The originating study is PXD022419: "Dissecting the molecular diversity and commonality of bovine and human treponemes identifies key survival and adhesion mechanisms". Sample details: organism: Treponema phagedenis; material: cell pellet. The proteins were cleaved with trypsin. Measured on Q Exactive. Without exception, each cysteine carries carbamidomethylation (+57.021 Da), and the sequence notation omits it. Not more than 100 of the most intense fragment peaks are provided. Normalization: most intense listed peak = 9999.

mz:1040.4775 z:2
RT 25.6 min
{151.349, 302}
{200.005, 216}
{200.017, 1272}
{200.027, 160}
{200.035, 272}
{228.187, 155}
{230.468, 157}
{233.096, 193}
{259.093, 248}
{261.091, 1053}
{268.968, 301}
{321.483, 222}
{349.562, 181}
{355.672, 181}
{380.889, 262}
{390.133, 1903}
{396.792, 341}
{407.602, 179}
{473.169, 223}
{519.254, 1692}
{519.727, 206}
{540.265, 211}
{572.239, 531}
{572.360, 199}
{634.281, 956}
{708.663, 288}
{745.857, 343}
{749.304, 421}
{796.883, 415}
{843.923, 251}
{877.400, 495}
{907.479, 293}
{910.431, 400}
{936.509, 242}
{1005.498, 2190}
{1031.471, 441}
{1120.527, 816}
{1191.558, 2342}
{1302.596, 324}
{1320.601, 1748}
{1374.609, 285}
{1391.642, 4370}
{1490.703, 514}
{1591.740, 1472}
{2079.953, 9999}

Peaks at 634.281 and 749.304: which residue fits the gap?
Peak-to-peak difference 115.023; matches aspartate (D), residue mass 115.027.

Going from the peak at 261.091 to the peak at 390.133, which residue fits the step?
The interval measures 129.042 and matches glutamate (E), residue mass 129.043.

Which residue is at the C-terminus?
Arginine [R].

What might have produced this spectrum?
MEEVTVAEADKKDDENTR 99%

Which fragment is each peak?
y4 519.25 | y5 634.28 | y6 749.30 | y7 877.40 | y8 1005.50 | y9 1120.53 | y10 1191.56 | y11 1320.60 | y12 1391.64 | y13 1490.70 | y13 2+ 745.86 | y14 1591.74 | y16 2+ 910.43 | b2 261.09 | b3 390.13 | y11-H2O 1302.60 | y12-NH3 1374.61 | b5-H2O 572.24 | a2 233.10 | parent-H2O 2+ 1031.47 | parent 2079.95 | int. EE 259.09

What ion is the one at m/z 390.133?
The peak at m/z 390.133 comes from b3, that is, the first 3 residues (MEE), charge 1+.